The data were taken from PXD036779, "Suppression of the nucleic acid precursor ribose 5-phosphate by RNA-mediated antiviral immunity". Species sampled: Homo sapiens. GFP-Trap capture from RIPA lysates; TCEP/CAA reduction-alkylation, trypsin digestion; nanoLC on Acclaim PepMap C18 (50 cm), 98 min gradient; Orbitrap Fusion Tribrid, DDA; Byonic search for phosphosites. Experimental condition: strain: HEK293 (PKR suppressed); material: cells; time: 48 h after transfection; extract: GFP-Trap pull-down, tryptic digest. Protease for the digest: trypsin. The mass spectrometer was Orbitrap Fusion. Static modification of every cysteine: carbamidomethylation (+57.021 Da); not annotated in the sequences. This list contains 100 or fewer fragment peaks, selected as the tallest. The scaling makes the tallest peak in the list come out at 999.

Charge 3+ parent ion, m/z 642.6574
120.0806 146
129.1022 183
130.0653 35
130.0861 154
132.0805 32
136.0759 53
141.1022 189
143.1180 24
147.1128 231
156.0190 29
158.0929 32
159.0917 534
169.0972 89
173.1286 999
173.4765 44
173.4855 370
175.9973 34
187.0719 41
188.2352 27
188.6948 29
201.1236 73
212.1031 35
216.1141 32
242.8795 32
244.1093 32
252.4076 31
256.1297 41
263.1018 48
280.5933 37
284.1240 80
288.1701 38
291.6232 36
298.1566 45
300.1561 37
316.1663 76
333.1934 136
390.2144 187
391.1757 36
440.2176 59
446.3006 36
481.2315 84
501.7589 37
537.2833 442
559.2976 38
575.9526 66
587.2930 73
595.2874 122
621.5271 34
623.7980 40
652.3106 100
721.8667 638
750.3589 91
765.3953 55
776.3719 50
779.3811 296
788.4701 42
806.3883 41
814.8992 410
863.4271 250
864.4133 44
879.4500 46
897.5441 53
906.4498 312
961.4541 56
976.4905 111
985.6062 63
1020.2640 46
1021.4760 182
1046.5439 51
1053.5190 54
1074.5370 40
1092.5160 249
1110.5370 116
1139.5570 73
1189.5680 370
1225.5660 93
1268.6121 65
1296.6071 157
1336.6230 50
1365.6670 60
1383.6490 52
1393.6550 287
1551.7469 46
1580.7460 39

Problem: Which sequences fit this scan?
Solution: SLPADFRYPNLDFGWK, probability 0.99

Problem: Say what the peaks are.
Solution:
a2 173.13
y11++ 721.87
immonium W 159.09
y4 537.28
y13++ 814.90
y12++ 779.38
y14++ 863.43
y1 147.11
PA-CO internal 141.10
y3 390.21
y1-H2O 129.10
y1-NH3 130.09
immonium F 120.08
y2 333.19
y8 976.49
y5 652.31
PADFRY internal 750.36
PA internal 169.10
PAD internal 284.12
y2-NH3 316.17
PADFR internal 587.29
y9 1139.56
b2 201.12
y14+++ 575.95
PNLD internal 440.22
y6 765.40
immonium Y 136.08
DF internal 263.10
y13-NH3++ 806.39
AD internal 187.07
FGW internal 391.18
PN internal 212.10
GW internal 244.11
GW-CO internal 216.11